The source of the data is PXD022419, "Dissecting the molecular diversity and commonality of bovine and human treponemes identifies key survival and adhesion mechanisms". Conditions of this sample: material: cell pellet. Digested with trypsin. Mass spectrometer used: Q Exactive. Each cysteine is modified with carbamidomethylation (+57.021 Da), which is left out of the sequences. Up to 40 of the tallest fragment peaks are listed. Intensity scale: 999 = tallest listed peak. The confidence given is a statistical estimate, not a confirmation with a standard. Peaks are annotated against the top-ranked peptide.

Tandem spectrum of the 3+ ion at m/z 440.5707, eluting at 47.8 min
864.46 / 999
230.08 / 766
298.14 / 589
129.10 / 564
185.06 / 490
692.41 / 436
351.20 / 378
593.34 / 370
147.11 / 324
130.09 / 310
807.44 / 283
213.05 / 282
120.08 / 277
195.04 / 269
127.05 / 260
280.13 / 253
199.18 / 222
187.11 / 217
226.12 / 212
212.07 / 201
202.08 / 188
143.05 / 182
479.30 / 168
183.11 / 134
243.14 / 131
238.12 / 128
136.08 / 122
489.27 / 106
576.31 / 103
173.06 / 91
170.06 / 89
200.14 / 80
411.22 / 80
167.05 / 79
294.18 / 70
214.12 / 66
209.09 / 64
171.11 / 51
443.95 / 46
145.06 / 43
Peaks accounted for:
147.11 → y1 +K
294.18 → y2 +F
351.20 → y3 +G
479.30 → y4 +K
593.34 → y5 +N
692.41 → y6 +V
807.44 → y7 +D
864.46 → y8 +G
489.27 → y9^2+ +L
230.08 → b2 +DN
129.10 → y1-H2O
130.09 → y1-NH3
576.31 → y5-NH3
212.07 → b2-H2O
213.05 → b2-NH3
202.08 → a2
145.06 → internal GD-CO
171.11 → internal LG
173.06 → internal GD
214.12 → internal VN
243.14 → internal NK
120.08 → imm. F
Peptide candidates:
* DNLLGDVNKGFK, 0.99
Formula: C58H94N16O19; Calculated monoisotopic mass: 1318.6881 Da; Share of listed intensity explained: 64%; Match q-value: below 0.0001; Protein: Cyclohex-1-ene-1-carbonyl-CoA dehydrogenase (bcd, A0A0B7GY05); Location: 224-235; Order not shown by the fragments: D1-N2